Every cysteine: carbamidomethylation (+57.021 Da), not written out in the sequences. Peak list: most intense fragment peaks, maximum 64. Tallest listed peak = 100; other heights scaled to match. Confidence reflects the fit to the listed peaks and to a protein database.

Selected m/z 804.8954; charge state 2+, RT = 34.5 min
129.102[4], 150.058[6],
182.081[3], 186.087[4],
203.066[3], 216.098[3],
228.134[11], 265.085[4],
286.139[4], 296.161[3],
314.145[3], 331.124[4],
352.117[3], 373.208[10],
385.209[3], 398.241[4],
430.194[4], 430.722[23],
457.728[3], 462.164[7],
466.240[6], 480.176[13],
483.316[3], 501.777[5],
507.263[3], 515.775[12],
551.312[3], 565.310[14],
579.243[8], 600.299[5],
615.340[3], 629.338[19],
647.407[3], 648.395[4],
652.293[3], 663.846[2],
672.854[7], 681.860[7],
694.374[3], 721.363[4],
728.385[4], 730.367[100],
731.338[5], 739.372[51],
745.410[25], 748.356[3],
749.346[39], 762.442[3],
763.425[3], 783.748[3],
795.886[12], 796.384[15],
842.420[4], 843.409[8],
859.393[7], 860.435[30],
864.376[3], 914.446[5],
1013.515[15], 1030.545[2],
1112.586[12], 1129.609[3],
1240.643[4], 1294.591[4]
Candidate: IGRRFDDAVVQSDM, 0.99
Modifications: none; Chemical formula: C67H109N21O23S; Theoretical neutral mass: 1607.7726 Da; Precursor mass error: +2.3 ppm; Bond coverage: 10 of 13; From protein: Heat shock cognate 71 kDa protein (HSPA8, P11142); Residues: 74-87; Measured neutral mass: 1607.776 Da; Specificity: one end was not made by the enzyme
Interpreted peaks:
ion	m/z
b13++	730.367
y7	749.346
b7	860.435
b6	745.410
b7++	430.722
b11++	629.338
parent-NH3++	796.384
b9-NH3	1013.515
b10++	565.310
y4	480.176
b9++	515.775
b10-NH3	1112.586
parent-H2O++	795.886
internal VQ	228.134
b7-NH3	843.409
y5	579.243
y4-H2O	462.164
b12++	672.854
y1	150.058
b8++	466.240
b8-NH3	914.446
y7-H2O	731.338
b6-NH3	728.385
internal VQSD	430.194
y2	265.085
b7-H2O	842.420
internal DAV	286.139
internal QSD	331.124
b13-H2O++	721.363
b11-NH3	1240.643
internal AVVQ	398.241
b9-NH3++	507.263
internal QS	216.098
y3	352.117
b4	483.316
internal DAVV	385.209
y13++	748.356
b10	1129.609
y8	864.376
b8-NH3++	457.728
internal SD	203.066
b9	1030.545
b12-H2O++	663.846

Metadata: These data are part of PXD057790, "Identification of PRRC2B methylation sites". Material from Homo sapiens was analysed. Recorded for this sample: strain: HEK 293T; extract: chymotrypsin digest. The protease used was chymotrypsin. Note that the data were acquired on Q Exactive with HCD fragmentation.